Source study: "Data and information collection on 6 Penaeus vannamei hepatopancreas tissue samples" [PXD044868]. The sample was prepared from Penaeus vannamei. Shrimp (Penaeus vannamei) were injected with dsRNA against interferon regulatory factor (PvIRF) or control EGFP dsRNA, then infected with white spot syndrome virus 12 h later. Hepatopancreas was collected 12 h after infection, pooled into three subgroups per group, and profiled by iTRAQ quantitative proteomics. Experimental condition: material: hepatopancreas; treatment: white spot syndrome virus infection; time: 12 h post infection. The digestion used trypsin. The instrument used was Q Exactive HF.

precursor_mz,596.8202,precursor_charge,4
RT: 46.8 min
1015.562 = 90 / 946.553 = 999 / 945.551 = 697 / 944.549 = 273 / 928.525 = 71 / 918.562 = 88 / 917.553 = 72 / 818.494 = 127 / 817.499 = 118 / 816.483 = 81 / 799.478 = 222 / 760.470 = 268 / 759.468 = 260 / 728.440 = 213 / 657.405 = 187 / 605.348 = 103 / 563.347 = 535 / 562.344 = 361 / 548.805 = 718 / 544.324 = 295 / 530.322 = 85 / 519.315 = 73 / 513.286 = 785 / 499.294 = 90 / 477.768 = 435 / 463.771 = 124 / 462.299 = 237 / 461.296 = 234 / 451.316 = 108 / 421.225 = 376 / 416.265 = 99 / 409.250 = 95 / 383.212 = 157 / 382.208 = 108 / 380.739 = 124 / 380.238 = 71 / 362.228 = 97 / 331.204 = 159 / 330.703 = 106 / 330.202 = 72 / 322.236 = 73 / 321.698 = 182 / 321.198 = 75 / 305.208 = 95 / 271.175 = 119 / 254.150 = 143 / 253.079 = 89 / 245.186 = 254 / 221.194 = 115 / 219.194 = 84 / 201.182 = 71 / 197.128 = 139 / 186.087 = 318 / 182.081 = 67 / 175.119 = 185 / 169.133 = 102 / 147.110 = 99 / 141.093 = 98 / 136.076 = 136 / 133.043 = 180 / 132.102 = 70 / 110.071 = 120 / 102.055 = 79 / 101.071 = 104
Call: (itraq8)-GHVGADLAALC(cam)SEAALQQIR (confident, 99%)
Formula: C94[13C]7H170N31[15N]O32S
Theoretical neutral mass: 2383.2585 Da
Precursor mass error: -2.8 ppm
Intensity explained: 37%
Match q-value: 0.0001
Protein: vesicle-fusing ATPase (C7M84_002897, A0A423TPP0)
Position in protein: 400-419
Neutral mass: 2383.252 Da
Peptide ends: one end was not made by the enzyme
Order not shown by the fragments: V3-D6, Q18-I19
Fragment annotation: 101.07 = imm Q | 102.06 = imm E | 110.07 = imm H | 133.04 = imm C(cam) | 175.12 = y1+ | 271.18 = y2-NH3+ | 362.23 = b1+ | 416.27 = y3+ | 421.23 = b6++ | 477.77 = b7++ | 499.29 = b2+ | 513.29 = b8++ | 544.32 = y4+ | 548.81 = b9++ | 605.35 = b10++ | 657.41 = y5+ | 728.44 = y6+ | 799.48 = y7+ | 928.53 = y8+ | 1015.56 = y9+